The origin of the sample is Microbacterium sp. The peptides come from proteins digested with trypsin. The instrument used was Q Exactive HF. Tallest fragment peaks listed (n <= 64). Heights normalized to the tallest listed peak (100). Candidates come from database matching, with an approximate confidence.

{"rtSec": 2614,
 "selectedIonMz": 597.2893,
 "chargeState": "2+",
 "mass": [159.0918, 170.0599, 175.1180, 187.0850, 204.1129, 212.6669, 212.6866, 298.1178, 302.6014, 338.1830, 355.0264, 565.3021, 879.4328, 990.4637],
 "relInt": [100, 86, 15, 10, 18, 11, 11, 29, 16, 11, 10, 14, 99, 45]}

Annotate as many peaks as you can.
y1 (175.1180) | y2 (338.1830) | y4 (565.3021) | y7 (879.4328) | y8-NH3 (990.4637) | b2-NH3 (298.1178) | immonium W (159.0918)

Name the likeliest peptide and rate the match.
WQGQENIYR
ID confidence: 0.99
Lower-ranked matches: none found

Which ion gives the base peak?
The annotation at m/z 159.0918 is immonium W, which stands for the immonium ion of tryptophan.

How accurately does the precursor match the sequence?
The error is +1.3 ppm, given a calculated m/z of 597.2885.

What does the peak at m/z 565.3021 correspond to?
m/z 565.3021 is labelled y4, which refers to the last 4 residues (NIYR), charge 1+.

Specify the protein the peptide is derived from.
Transglycosylase domain-containing protein (PWF71_13060, A0AAJ5V9S9, Microbacterium maritypicum), residues 676 to 684; the same sequence is also encoded elsewhere (other genes: 3).